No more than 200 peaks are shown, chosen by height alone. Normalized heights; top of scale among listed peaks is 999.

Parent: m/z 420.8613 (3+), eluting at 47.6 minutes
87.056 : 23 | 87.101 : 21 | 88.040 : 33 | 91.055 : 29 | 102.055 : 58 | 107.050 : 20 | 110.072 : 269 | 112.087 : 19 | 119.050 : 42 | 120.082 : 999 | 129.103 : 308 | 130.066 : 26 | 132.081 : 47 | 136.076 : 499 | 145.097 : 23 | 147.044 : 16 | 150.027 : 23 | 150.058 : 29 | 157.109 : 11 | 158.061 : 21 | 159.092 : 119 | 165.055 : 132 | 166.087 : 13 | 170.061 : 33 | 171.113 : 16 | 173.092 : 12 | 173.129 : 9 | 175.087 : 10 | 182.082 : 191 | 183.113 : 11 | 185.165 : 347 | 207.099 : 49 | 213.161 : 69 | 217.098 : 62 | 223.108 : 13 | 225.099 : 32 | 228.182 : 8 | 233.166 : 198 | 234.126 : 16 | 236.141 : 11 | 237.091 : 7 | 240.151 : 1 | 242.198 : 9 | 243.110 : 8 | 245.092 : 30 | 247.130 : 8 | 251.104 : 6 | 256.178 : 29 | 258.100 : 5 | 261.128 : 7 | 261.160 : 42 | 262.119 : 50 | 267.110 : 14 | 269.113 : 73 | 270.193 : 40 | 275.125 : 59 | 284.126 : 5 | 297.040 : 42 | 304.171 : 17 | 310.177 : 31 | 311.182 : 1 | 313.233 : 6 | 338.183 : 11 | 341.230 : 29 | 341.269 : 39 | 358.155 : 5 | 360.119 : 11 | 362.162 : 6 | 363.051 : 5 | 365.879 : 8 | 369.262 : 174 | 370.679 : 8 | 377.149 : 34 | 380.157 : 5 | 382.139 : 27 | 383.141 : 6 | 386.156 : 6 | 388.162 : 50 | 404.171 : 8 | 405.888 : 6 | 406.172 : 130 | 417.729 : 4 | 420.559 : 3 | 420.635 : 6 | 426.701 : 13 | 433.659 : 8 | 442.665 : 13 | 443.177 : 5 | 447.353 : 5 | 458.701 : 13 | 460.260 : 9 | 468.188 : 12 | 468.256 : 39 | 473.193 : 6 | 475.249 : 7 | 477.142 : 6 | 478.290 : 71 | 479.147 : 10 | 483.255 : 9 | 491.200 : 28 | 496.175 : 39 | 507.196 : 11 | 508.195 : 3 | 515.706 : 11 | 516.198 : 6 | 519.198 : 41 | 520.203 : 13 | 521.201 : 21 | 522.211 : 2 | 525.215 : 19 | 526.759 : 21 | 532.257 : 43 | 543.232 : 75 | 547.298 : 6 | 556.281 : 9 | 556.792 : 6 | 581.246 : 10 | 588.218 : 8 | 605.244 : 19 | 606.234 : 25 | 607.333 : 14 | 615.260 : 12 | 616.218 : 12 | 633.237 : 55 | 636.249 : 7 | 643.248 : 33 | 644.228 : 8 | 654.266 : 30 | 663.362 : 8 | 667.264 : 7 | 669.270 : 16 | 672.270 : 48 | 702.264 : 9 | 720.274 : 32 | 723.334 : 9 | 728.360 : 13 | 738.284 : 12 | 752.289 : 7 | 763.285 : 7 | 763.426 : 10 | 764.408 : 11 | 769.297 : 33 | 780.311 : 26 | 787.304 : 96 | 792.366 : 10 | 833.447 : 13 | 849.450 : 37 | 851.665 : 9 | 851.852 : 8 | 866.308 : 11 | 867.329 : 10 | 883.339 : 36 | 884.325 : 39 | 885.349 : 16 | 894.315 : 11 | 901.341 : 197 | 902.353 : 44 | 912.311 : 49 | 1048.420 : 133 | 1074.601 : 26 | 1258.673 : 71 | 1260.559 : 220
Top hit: VLFNDEHHSY - 99%
Calculated mass: 1259.5571 Da | Mass error: +3.9 ppm | Bond coverage: 9 of 9 | From protein: E3 ubiquitin-protein ligase UBR1 (UBR1, Q8IWV7) | Order not fixed by the main ion series: none
Fragment annotation: 182.082 -> y_1; 269.113 -> y_2; 406.172 -> y_3; 543.232 -> y_4; 672.270 -> y_5; 787.304 -> y_6; 901.341 -> y_7; 1048.420 -> y_8; 581.246 -> y_9^2; 213.161 -> b_2; 251.104 -> y_2-18; 388.162 -> y_3-18; 525.215 -> y_4-18; 654.266 -> y_5-18; 769.297 -> y_6-18; 883.339 -> y_7-18; 884.325 -> y_7-17; 442.665 -> y_7-17^2; 515.706 -> y_8-18^2; 516.198 -> y_8-17^2; 185.165 -> a_2; 1260.559 -> parent; 225.099 -> int HS; 233.166 -> int LF-28; 234.126 -> int FN-28; 247.130 -> int HH-28; 261.160 -> int LF; 262.119 -> int FN; 267.110 -> int EH; 275.125 -> int HH; 377.149 -> int FND; 382.139 -> int DEH; 386.156 -> int EHH-18; 404.171 -> int EHH; 491.200 -> int EHHS; 519.198 -> int DEHH; 87.056 -> imm(N); 88.040 -> imm(D); 102.055 -> imm(E); 110.072 -> imm(H); 120.082 -> imm(F); 136.076 -> imm(Y); 383.141 -> int DEH+i; 520.203 -> int DEHH+i

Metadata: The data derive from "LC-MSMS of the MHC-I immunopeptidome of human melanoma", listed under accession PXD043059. The sample was taken from Homo sapiens. The sample: extract: MHC class I immunoprecipitated peptides. No protease step here; the peptides were measured undigested. For these measurements the instrument was orbitrap.